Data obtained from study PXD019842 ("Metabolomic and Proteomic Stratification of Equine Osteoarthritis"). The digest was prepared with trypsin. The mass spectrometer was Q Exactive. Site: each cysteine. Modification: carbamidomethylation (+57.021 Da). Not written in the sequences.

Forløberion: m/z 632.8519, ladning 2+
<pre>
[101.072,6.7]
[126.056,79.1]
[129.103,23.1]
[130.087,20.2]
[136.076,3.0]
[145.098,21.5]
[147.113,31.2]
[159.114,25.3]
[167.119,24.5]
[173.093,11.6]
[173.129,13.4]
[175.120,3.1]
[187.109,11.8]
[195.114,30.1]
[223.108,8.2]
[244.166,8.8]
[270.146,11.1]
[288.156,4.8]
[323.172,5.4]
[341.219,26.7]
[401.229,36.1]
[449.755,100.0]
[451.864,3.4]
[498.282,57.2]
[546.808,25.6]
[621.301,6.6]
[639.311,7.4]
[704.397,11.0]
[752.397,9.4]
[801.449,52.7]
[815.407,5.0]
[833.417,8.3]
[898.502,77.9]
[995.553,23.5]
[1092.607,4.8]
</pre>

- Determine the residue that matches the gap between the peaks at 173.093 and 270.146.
  The match is proline (P): gap 97.053, residue mass 97.053.

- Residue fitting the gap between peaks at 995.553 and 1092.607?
  A residue mass of 97.053, that of proline (P), matches the observed gap of 97.054.

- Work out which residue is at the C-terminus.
  Lysine (K).

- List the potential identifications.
  TAPPPPGASQTIK
Confidence in the match: almost certain
Other contenders: none

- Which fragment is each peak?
  immonium Q (101.072) | y1-H2O (129.103) | y1-NH3 (130.087) | a2 (145.098) | y1 (147.113) | internal PP-CO (167.119) | b2 (173.093) | internal PP (195.114) | b3 (270.146) | internal PPGA (323.172) | y8^2 (401.229) | y9^2 (449.755) | y10^2 (498.282) | y11^2 (546.808) | y7 (704.397) | y8 (801.449) | y9 (898.502) | y10 (995.553) | y11 (1092.607)

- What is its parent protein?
  Uncharacterized protein (A0A9L0SX36), residues 27 to 39 (shared; other genes: 1).

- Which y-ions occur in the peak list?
  y1, y7, y8, y9, y10 and y11.